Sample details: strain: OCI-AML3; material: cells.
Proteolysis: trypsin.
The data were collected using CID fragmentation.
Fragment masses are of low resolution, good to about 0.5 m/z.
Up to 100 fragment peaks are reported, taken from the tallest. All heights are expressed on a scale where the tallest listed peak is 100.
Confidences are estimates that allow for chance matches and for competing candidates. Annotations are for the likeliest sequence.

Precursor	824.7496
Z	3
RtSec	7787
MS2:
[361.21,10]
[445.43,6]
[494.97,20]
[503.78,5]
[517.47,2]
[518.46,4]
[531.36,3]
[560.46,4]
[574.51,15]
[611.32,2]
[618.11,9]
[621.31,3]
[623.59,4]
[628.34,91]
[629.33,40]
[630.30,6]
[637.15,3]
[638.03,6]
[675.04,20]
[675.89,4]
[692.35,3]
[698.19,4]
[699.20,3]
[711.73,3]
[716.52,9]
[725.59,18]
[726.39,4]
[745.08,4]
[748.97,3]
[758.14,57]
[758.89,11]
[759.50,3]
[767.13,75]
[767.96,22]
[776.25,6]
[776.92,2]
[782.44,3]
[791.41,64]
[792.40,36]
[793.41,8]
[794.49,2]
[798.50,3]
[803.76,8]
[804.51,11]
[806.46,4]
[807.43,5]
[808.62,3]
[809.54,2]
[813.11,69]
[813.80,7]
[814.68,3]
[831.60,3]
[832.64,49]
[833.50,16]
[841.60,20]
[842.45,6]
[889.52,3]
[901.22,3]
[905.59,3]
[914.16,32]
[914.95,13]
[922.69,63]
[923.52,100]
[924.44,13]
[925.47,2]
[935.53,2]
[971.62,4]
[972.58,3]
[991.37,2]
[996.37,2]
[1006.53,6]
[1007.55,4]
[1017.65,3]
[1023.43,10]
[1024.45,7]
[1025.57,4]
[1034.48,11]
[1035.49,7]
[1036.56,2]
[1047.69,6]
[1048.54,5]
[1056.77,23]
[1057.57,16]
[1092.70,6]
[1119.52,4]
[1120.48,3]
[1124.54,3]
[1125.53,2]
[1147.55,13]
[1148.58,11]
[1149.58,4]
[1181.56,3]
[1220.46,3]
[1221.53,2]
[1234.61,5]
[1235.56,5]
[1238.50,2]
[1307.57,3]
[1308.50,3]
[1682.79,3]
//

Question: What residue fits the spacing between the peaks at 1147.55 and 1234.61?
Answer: That is a gap of 87.06, so it matches serine (S) (residue mass 87.03).

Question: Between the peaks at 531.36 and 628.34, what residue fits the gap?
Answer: Gap 96.98: proline (P), residue mass 97.05.

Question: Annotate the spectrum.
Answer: y3 +ADR 361.21, y5 +GI 531.36, y6 +P 628.34, y7 +Y 791.41, y9 +TM 1023.43, y10 +T 1124.54, y11 +G 1181.56, y12 +G 1238.50, b3 +(tmt)-DLY 621.31, b4 +A 692.35, b5 +N 806.46, b6 +T(fo) 935.53, b7 +V 1034.48, b8 +L 1147.55, b8++ 574.51, b9 +S 1234.61, b9++ 618.11, b11++ +GG 675.04, b12++ +T 725.59, b14++ +TM 841.60, b16++ +YP 971.62, b18++ +GI 1056.77, b12-H2O++ 716.52, b13-H2O++ 767.13, b14-H2O++ 832.64, b15-H2O++ 914.16, y8 or b15++ 922.69, y6 isotope 629.33, y7 isotope 792.40, y9 isotope 1024.45, b7 isotope 1035.49, y10 isotope 1125.53, b8 isotope 1148.58

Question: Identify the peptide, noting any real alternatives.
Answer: (tmt)-DLYANT(fo)VLSGGTTMYPGIADR (0.85); else none of these (0.15)

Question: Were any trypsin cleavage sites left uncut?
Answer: None were missed.

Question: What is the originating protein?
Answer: Actin, cytoplasmic 2 (ACTG1, P63261), residues 292 to 312 (other genes whose proteins hold it: 1).